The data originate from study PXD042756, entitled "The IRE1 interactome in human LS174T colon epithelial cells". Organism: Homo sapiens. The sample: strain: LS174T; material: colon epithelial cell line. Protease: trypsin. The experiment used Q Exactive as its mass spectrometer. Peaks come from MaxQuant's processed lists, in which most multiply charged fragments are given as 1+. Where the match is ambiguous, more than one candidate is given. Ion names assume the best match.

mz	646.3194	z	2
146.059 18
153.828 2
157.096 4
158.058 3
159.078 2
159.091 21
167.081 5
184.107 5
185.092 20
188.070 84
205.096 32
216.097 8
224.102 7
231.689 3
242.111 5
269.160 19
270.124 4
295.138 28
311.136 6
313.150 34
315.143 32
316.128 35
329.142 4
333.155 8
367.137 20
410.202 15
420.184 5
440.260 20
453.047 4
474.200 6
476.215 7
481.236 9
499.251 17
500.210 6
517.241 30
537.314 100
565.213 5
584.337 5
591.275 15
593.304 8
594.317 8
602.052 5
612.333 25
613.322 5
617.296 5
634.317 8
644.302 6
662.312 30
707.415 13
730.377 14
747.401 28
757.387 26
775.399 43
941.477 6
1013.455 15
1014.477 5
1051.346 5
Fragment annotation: 205.096 is y1 +W, 333.155 is y2 +Q, 420.184 is y3 +S, 517.241 is y4 +P, 591.275 is b6, 662.312 is b7 +A, 775.399 is b8 +L, 315.143 is y2-H2O, 316.128 is y2-NH3, 500.210 is y4-NH3, 1014.477 is y10-NH3, 474.200 is b5-H2O, 644.302 is b7-H2O, 757.387 is b8-H2O, 941.477 is b10-H2O, 634.317 is a7, 747.401 is a8, 224.102 is int. PSG-H2O, 242.111 is int. PSG, 295.138 is int. PSQ-H2O, 313.150 is int. PSQ, 329.142 is int. PSGS, 499.251 is int. PSGSVA, 159.091 is Imm-W
Interpretation: YPSGSVALPSQW
Chance of being right: 99%
Modified residues: none; Theoretical neutral mass: 1290.6245 Da; Intensity explained: 48%; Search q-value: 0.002; Termini: one end was not made by the enzyme; Residues the ladder does not order: Y1-V6